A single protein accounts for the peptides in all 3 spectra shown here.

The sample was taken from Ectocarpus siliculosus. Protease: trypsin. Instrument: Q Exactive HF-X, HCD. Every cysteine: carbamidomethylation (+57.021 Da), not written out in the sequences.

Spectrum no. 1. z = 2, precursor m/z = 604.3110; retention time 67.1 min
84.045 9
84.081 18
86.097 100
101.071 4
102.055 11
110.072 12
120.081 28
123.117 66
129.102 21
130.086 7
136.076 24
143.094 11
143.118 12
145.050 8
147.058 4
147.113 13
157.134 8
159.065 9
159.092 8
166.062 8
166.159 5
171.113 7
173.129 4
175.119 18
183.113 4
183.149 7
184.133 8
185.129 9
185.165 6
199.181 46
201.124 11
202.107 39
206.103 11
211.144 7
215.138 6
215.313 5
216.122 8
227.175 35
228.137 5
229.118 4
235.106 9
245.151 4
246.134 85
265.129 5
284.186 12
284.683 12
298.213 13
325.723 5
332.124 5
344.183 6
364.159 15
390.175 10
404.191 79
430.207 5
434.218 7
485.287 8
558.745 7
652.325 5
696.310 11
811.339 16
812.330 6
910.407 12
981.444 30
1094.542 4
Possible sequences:
- ILAVDFDQMR [firm]
Fragment annotation:
84.045 9 Imm-Q-NH3
84.081 18 none
86.097 100 Imm-L/I
101.071 4 Imm-Q
102.055 11 none
110.072 12 none
120.081 28 Imm-F
123.117 66 none
129.102 21 none
130.086 7 none
136.076 24 none
143.094 11 none
143.118 12 none
145.050 8 none
147.058 4 none
147.113 13 none
157.134 8 none
159.065 9 none
159.092 8 none
166.062 8 none
166.159 5 none
171.113 7 none
173.129 4 none
175.119 18 y1
183.113 4 none
183.149 7 none
184.133 8 none
185.129 9 none
185.165 6 none
199.181 46 a2
201.124 11 none
202.107 39 none
206.103 11 none
211.144 7 none
215.138 6 none
215.313 5 none
216.122 8 none
227.175 35 b2
228.137 5 none
229.118 4 none
235.106 9 none
245.151 4 none
246.134 85 none
265.129 5 none
284.186 12 none
284.683 12 none
298.213 13 b3
325.723 5 none
332.124 5 none
344.183 6 none
364.159 15 none
390.175 10 none
404.191 79 none
430.207 5 none
434.218 7 y3
485.287 8 none
558.745 7 none
652.325 5 none
696.310 11 y5
811.339 16 y6
812.330 6 none
910.407 12 y7
981.444 30 y8
1094.542 4 none

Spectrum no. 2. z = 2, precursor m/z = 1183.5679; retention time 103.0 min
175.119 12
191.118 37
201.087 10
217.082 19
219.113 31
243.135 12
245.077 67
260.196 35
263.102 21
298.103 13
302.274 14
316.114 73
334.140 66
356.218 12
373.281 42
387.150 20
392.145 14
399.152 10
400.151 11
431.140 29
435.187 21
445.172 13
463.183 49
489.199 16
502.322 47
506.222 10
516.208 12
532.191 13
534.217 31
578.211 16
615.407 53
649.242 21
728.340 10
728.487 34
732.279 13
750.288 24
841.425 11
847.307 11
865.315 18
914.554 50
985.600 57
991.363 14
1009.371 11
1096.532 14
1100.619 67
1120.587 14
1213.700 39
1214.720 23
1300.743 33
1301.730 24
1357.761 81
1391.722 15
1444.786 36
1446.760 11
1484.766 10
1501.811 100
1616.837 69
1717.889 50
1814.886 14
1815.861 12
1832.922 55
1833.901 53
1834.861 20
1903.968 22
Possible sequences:
- AFDEADTDGSGSLDAGEILELLK [firm]
Fragment annotation:
175.119 12 none
191.118 37 a2
201.087 10 internal-EA
217.082 19 internal-DT
219.113 31 b2
243.135 12 internal-EI
245.077 67 internal-DE
260.196 35 y2
263.102 21 internal-FD
298.103 13 internal-DEA-H2O
302.274 14 none
316.114 73 internal-DEA
334.140 66 b3
356.218 12 internal-EIL
373.281 42 y3
387.150 20 none
392.145 14 internal-FDE
399.152 10 none
400.151 11 none
431.140 29 internal-DEAD
435.187 21 a4
445.172 13 b4-H2O
463.183 49 b4
489.199 16 none
502.322 47 y4
506.222 10 a5
516.208 12 b5-H2O
532.191 13 none
534.217 31 b5
578.211 16 none
615.407 53 y5
649.242 21 b6
728.340 10 none
728.487 34 y6
732.279 13 b7-H2O
750.288 24 b7
841.425 11 none
847.307 11 b8-H2O
865.315 18 b8
914.554 50 y8
985.600 57 y9
991.363 14 b10-H2O
1009.371 11 b10
1096.532 14 none
1100.619 67 y10
1120.587 14 none
1213.700 39 y11
1214.720 23 none
1300.743 33 y12
1301.730 24 none
1357.761 81 y13
1391.722 15 none
1444.786 36 y14
1446.760 11 none
1484.766 10 y15-NH3
1501.811 100 y15
1616.837 69 y16
1717.889 50 y17
1814.886 14 y18-H2O
1815.861 12 y18-NH3
1832.922 55 y18
1833.901 53 none
1834.861 20 none
1903.968 22 y19

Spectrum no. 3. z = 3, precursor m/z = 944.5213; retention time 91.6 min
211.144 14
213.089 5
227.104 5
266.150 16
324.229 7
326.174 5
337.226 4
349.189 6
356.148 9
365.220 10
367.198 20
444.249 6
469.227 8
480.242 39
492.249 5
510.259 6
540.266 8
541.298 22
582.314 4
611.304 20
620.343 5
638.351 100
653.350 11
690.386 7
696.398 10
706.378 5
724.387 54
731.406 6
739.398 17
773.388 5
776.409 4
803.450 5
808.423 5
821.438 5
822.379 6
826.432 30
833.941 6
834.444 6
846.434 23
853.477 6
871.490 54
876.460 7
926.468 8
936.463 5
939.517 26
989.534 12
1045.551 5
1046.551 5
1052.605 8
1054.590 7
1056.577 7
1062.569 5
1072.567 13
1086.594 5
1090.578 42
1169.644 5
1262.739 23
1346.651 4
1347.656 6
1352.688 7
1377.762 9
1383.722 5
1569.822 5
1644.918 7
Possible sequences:
- LPEELAAPPATPPAVDPLLLSTPPPAEK [firm]
Fragment annotation:
211.144 14 b2
213.089 5 internal-DP
227.104 5 internal-PE
266.150 16 internal-APP
324.229 7 internal-PLL
326.174 5 internal-DPL
337.226 4 none
349.189 6 none
356.148 9 internal-PEE
365.220 10 internal-PPAV
367.198 20 internal-PPAT
444.249 6 y4
469.227 8 b4
480.242 39 internal-PPAVD
492.249 5 internal-PPPAE
510.259 6 none
540.266 8 internal-PEELA
541.298 22 y5
582.314 4 b5
611.304 20 internal-PEELAA
620.343 5 y6-H2O
638.351 100 y6
653.350 11 b6
690.386 7 none
696.398 10 none
706.378 5 b7-H2O
724.387 54 b7
731.406 6 none
739.398 17 y7
773.388 5 none
776.409 4 none
803.450 5 none
808.423 5 y8-H2O
821.438 5 b8
822.379 6 none
826.432 30 y8
833.941 6 none
834.444 6 none
846.434 23 none
853.477 6 none
871.490 54 y17^2+
876.460 7 none
926.468 8 none
936.463 5 none
939.517 26 y9
989.534 12 b10
1045.551 5 none
1046.551 5 none
1052.605 8 y10
1054.590 7 y21^2+
1056.577 7 none
1062.569 5 none
1072.567 13 b11-H2O
1086.594 5 none
1090.578 42 b11
1169.644 5 none
1262.739 23 y12
1346.651 4 none
1347.656 6 none
1352.688 7 none
1377.762 9 y13
1383.722 5 none
1569.822 5 b16
1644.918 7 y16

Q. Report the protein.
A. EF-hand domain-containing protein (Esi_0000_0293, D8LB75).